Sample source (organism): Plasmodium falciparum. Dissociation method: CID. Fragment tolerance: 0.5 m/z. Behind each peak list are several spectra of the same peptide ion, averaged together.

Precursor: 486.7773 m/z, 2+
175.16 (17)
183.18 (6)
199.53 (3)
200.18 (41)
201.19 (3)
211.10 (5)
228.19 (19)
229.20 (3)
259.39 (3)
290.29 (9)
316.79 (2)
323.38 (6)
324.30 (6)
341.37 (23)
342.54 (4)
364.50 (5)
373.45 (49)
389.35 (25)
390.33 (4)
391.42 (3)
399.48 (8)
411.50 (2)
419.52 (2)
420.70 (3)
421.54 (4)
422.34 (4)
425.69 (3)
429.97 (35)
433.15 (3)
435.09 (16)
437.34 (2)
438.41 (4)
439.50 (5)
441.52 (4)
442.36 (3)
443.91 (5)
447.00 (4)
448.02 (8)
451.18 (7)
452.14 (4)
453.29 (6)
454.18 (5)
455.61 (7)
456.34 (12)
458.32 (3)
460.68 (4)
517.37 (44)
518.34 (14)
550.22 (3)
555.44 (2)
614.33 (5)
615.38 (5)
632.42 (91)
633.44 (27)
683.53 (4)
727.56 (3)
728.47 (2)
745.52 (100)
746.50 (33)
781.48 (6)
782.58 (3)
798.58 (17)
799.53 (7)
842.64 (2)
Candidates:
1) NLLDKVDR, probability 0.99
Molecular formula: C41H73N13O14; Intensity explained: 79%; Backbone bonds with an ion: 7 of 7; Protein: Phosphoglycerate kinase (PGK, P27362)
Interpreted peaks:
m/z 175.16: y1
m/z 290.29: y2
m/z 389.35: y3
m/z 517.37: y4
m/z 632.42: y5
m/z 745.52: y6
m/z 373.45: y6++
m/z 429.97: y7++
m/z 228.19: b2
m/z 341.37: b3
m/z 456.34: b4
m/z 683.53: b6
m/z 798.58: b7
m/z 614.33: y5-H2O
m/z 727.56: y6-H2O
m/z 211.10: b2-NH3
m/z 323.38: b3-H2O
m/z 324.30: b3-NH3
m/z 438.41: b4-H2O
m/z 781.48: b7-NH3
m/z 200.18: a2
m/z 390.33: y3 isotope
m/z 518.34: y4 isotope
m/z 633.44: y5 isotope
m/z 746.50: y6 isotope
m/z 782.58: b7-NH3 isotope
m/z 799.53: b7 isotope